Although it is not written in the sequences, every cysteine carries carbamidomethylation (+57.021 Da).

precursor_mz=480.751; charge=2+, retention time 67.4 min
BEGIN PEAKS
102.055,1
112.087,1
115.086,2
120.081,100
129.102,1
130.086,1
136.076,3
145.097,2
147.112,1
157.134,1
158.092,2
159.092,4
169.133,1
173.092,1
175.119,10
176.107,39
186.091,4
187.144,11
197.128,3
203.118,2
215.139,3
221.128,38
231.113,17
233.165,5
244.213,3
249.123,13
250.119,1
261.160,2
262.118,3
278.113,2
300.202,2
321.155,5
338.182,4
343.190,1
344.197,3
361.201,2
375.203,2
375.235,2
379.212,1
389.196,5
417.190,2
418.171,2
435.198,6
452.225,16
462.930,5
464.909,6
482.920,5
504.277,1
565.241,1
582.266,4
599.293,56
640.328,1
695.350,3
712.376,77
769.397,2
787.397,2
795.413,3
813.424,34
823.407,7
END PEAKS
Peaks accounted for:
112.087  immonium R-NH3
120.081  immonium F
136.076  immonium Y
158.092  y1-NH3
175.119  y1
187.144  internal TL-CO
197.128  internal TL-H2O
215.139  internal TL
221.128  a2
231.113  b2-H2O
233.165  internal LF-CO
249.123  b2
250.119  internal NY-CO
261.160  internal LF
262.118  internal FN
278.113  internal NY
321.155  y2-NH3
338.182  y2
344.197  b3-H2O
375.203  internal LFN
435.198  y3-NH3
452.225  y3
582.266  y4-NH3
599.293  y4
695.350  y5-NH3
712.376  y5
795.413  y6-H2O
813.424  y6
Possible sequences:
1. FTLFNYR [99%]
Formula: C47H65N11O11 | Share of listed intensity explained: 79% | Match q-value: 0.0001 | Protein: Clathrin-adaptor medium chain, putative (EHI_099240, A0A8U0WPK8) | Measured neutral mass: 959.487 Da | Order not fixed by the main ion series: none

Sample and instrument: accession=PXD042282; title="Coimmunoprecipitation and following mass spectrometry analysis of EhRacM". Organism(s): Entamoeba histolytica HM-1:IMSS. Recorded for this sample: strain: HM-1:IMSS; material: trophozoites; genotype: empty vector (pEhEx-HA mock); treatment: DSP crosslinking; medium: BIS medium; extract: anti-HA co-immunoprecipitation eluate. The enzyme used for digestion was trypsin. The peptides were measured on Orbitrap Fusion Lumos.